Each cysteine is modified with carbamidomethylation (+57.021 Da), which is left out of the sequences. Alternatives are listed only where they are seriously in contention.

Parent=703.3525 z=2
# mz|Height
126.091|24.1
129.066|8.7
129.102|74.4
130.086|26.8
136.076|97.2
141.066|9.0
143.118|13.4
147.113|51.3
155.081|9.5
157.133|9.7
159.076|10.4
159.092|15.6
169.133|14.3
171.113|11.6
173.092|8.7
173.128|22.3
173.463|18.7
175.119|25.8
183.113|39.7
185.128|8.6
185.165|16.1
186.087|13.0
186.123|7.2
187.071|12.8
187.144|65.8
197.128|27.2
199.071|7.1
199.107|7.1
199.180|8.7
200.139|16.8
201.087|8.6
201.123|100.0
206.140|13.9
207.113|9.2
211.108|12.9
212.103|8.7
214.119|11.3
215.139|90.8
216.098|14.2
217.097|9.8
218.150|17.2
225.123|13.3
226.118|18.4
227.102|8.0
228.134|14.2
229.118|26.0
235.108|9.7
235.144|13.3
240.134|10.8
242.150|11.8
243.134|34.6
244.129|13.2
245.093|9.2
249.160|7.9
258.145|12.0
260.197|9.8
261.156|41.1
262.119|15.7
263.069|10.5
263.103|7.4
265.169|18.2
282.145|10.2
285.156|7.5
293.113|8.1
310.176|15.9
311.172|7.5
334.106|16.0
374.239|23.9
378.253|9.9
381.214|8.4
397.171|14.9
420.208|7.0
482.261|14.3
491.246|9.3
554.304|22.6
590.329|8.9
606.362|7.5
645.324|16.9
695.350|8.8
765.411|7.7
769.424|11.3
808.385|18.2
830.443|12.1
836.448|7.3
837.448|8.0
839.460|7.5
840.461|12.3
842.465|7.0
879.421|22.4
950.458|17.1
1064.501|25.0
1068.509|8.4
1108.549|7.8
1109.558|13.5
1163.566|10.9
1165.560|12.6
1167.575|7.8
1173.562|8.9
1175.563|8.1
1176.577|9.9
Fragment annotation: 129.102 (y1-H2O), 130.086 (y1-NH3), 136.076 (Imm-Y), 147.113 (y1), 215.139 (a2), 225.123 (b2-H2O), 243.134 (b2), 285.156 (int VNA), 310.176 (y2), 381.214 (y3), 482.261 (y4), 645.324 (y5), 808.385 (y6), 879.421 (y7), 950.458 (y8), 1064.501 (y9), 1163.566 (y10)
Peptide matches: {"ELVNAAYYTAYK": "99%"}
Theoretical neutral mass: 1404.6925 Da; Precursor error: -1.5 ppm; Share of listed intensity explained: 31%; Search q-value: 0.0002; Observed mass: 1404.690 Da

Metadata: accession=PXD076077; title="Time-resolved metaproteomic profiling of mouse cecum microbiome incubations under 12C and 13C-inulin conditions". Protease: trypsin. Measured on Orbitrap Fusion (HCD).